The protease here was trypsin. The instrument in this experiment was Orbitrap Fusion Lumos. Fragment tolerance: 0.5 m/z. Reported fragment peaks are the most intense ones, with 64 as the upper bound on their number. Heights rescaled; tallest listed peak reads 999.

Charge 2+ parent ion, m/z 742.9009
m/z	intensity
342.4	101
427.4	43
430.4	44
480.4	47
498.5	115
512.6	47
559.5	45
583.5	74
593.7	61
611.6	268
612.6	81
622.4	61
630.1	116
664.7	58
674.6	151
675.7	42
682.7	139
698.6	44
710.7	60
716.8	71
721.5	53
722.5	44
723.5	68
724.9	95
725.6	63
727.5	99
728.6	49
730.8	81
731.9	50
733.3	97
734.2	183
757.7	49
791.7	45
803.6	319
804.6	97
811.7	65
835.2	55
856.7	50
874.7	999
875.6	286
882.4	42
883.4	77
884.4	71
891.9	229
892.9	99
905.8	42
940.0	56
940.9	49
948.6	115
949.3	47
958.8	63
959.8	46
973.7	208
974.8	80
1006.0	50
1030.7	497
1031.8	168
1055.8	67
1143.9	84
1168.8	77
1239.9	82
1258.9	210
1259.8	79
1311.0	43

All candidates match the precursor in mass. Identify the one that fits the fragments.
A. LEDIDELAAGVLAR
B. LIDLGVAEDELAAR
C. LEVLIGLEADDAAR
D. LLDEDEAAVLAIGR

B, i.e. LIDLGVAEDELAAR. Ion types: b and y; matched: 2 for A, 19 for B, 7 for C and 5 for D.

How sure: 0.99
Annotated peaks: b(3) = 342.4; a(4) = 427.4; y(4) = 430.4; b(5) = 512.6; y(5) = 559.5; b(6)-H2O = 593.7; b(6) = 611.6; b(6) isotope = 612.6; y(12)++ = 630.1; b(7)-H2O = 664.7; y(6) = 674.6; y(6) isotope = 675.7; b(7) = 682.7; parent-H2O++ = 734.2; y(7) = 803.6; y(7) isotope = 804.6; b(8) = 811.7; y(8)-H2O = 856.7; y(8) = 874.7; y(8) isotope = 875.6; y(9) = 973.7; y(9) isotope = 974.8; y(10) = 1030.7; y(10) isotope = 1031.8; b(10) = 1055.8; y(11) = 1143.9; b(11) = 1168.8; b(12) = 1239.9; y(12) = 1258.9; y(12) isotope = 1259.8; b(13) = 1311.0